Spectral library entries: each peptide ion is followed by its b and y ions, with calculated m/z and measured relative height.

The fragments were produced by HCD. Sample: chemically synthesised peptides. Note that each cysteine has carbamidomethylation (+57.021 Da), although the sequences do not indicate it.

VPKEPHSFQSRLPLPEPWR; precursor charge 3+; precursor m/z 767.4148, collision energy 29
175.119;15 [y1]
197.128;10 [b2]
325.223;11 [b3]
454.266;38 [b4]
458.251;20 [y3]
647.339;2 [b11++]
684.346;8 [y5]
689.883;4 [y11++]
703.881;2 [b12++]
763.417;5 [y12++]
806.933;13 [y13++]
875.463;6 [y14++]
894.483;9 [y7]
921.997;3 [b16++]
923.989;100 [y15++]
988.510;23 [y16++]
1007.567;3 [y8]
1052.558;14 [y17++]
1101.084;4 [y18++]
1137.569;5 [b10]

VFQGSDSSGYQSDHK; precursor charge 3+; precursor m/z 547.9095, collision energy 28
147.113;8 [y1]
247.144;38 [b2]
284.172;15 [y2]
375.203;10 [b3]
399.199;2 [y3]
417.691;6 [y7++]
486.231;12 [y4]
504.723;17 [y9++]
562.236;7 [y10++]
605.752;9 [y11++]
614.289;12 [y5]
634.263;100 [y12++]
698.292;66 [y13++]
771.826;36 [y14++]
777.353;5 [y6]
834.374;15 [y7]
921.406;8 [y8]
1008.438;6 [y9]
1267.519;4 [y12]

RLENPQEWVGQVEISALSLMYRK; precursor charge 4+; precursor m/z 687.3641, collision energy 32
147.113;4 [y1]
270.192;2 [b2]
303.214;4 [y2]
305.669;21 [b5++]
369.698;11 [b6++]
399.235;14 [b3]
434.220;21 [b7++]
455.763;1 [y7++]
466.277;6 [y3]
513.278;97 [b4]
513.285;97 [y13+++]
527.259;19 [b8++]
534.797;6 [y9++]
576.793;6 [b9++]
591.339;7 [y10++]
597.318;10 [y4]
605.304;3 [b10++]
655.860;19 [y11++]
669.333;4 [b11++]
670.356;1 [y17+++]
705.395;21 [y12++]
710.402;12 [y5]
718.868;2 [b12++]
738.389;26 [b6]
745.393;3 [y19+++]
769.424;9 [y13++]
797.434;26 [y6]
797.935;100 [y14++]
847.469;38 [y15++]
867.432;76 [b7]
867.448;76 [b22+++]
910.518;14 [y7]
940.509;23 [y16++]
981.555;14 [y8]
1005.030;14 [y17++]
1053.511;25 [b8]
1068.587;38 [y9]
1117.586;1 [y19++]
1152.580;2 [b9]
1181.671;17 [y10]
1209.601;1 [b10]
1310.714;18 [y11]
1409.782;8 [y12]
1594.862;3 [y14]

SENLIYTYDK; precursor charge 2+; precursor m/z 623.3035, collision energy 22
147.113;4 [y1]
217.082;73 [b2]
262.140;9 [y2]
331.125;52 [b3]
401.703;1 [y6++]
425.203;11 [y3]
444.209;65 [b4]
458.245;1 [y7++]
515.266;14 [y8++]
526.251;26 [y4]
557.293;26 [b5]
579.787;3 [y9++]
689.314;100 [y5]
720.356;5 [b6]
802.398;75 [y6]
821.404;2 [b7]
915.482;20 [y7]
984.467;1 [b8]
1029.525;50 [y8]
1099.494;1 [b9]
1158.568;1 [y9]

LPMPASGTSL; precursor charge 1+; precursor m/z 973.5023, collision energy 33
211.144;23 [b2]
219.134;6 [y2]
320.182;2 [y3]
342.185;11 [b3]
377.203;1 [y4]
464.235;8 [y5]
510.274;9 [b5]
535.272;3 [y6]
597.307;4 [b6]
632.325;100 [y7]
654.328;2 [b7]
755.376;3 [b8]
763.365;9 [y8]
842.408;5 [b9]
860.418;14 [y9]

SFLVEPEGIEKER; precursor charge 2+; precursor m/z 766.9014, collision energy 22
175.119;8 [y1]
235.108;24 [b2]
348.192;37 [b3]
447.260;25 [b4]
543.775;14 [y9++]
576.303;27 [b5]
593.309;25 [y10++]
649.851;21 [y11++]
723.385;9 [y12++]
731.405;16 [y6]
957.500;100 [y8]
1086.543;49 [y9]
1185.611;17 [y10]

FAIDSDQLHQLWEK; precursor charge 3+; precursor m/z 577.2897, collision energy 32
147.113;62 [y1]
219.113;100 [b2]
276.155;38 [y2]
332.197;5 [b3]
447.224;4 [b4]
462.235;40 [y3]
541.293;8 [y8++]
575.319;22 [y4]
598.807;15 [y9++]
642.323;54 [y10++]
699.836;98 [y11++]
703.377;21 [y5]
756.378;74 [y12++]
791.897;33 [y13++]
840.436;49 [y6]
953.520;14 [y7]
1081.579;6 [y8]
1196.606;6 [y9]
1283.638;10 [y10]
1398.665;9 [y11]